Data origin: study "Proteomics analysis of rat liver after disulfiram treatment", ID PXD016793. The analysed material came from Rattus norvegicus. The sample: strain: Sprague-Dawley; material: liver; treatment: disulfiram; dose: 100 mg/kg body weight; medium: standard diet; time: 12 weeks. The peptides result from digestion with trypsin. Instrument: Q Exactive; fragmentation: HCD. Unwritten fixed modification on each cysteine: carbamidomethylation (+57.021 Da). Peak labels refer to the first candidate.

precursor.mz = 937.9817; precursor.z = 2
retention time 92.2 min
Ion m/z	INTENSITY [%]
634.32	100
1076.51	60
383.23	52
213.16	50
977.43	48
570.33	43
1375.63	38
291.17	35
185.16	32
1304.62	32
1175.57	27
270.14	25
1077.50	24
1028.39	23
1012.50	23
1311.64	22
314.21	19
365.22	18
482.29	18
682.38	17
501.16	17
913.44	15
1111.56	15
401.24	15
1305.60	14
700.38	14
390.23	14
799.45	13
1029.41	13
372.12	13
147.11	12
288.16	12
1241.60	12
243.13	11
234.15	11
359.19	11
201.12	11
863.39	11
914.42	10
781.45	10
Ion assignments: [(147.11, "y1"), (185.16, "a2"), (201.12, "int VT"), (213.16, "b2"), (234.15, "y2"), (270.14, "int VTS-H2O"), (288.16, "int VTS"), (291.17, "y3"), (314.21, "b3"), (359.19, "int TSVA"), (383.23, "b4-H2O"), (390.23, "y4"), (401.24, "b4"), (482.29, "b5-H2O"), (570.33, "y6-CH4SO"), (634.32, "y6"), (682.38, "b7-H2O"), (700.38, "b7"), (781.45, "b8-H2O"), (799.45, "b8"), (863.39, "y8"), (913.44, "y9-CH4SO"), (977.43, "y9"), (1012.50, "y10-CH4SO"), (1076.51, "y10"), (1175.57, "y11"), (1304.62, "y12"), (1311.64, "y13-CH4SO"), (1375.63, "y13")]
Match: LVTSVAEVVNNDPM[Oxidation]VGSK, probability 0.99
Mods: oxidation on M14
Molecular formula: C79H135N21O29S
Intensity explained: 82%
Cleavages seen: 14 of 17
From protein: Glycogen phosphorylase, liver form (Pygl, P09811)
Residues: 623-640
Taxon: Rattus norvegicus
Observed mass: 1873.949 Da